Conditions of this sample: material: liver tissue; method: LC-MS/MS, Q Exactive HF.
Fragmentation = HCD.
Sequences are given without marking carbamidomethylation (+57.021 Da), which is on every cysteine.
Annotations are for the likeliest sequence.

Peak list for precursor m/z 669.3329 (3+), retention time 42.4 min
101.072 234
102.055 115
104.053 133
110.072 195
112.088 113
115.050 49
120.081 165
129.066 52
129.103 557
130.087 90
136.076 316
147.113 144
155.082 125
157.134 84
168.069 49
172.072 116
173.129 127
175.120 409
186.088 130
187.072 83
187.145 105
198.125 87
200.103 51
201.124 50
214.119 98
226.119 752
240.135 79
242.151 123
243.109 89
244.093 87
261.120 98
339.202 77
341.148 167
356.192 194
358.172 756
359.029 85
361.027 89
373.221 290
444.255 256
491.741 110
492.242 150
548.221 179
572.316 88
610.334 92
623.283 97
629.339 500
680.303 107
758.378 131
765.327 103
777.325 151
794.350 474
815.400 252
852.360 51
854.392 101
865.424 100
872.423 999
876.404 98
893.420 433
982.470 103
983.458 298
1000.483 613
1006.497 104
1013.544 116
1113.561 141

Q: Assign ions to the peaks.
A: 101.07 Q immonium, 102.06 E immonium, 104.05 M immonium, 112.09 R-NH3 immonium, 115.05 internal GG, 136.08 Y immonium, 172.07 internal GN, 175.12 y1, 186.09 internal QG, 187.07 internal GE, 200.10 internal QA, 214.12 y4-NH3^2, 240.14 b2-H2O, 242.15 internal LQ, 243.11 internal QGG, 244.09 internal GGE, 356.19 y3-NH3, 373.22 y3, 444.26 y4, 491.74 y10-H2O^2, 492.24 b4, 572.32 y5, 623.28 b5, 629.34 y6, 680.30 b6, 758.38 y7, 777.33 b7-NH3, 794.35 b7, 815.40 y8, 865.42 a8, 872.42 y9, 876.40 b8-NH3, 893.42 b8, 982.47 y10-H2O, 983.46 y10-NH3, 1000.48 y10, 1006.50 b9, 1113.56 y11

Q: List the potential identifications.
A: {"KEAYMGNVLQGGEGQAPTR": 0.99}

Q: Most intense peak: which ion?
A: m/z 872.423 represents y9, namely the last 9 residues (GGEGQAPTR), charge 1+.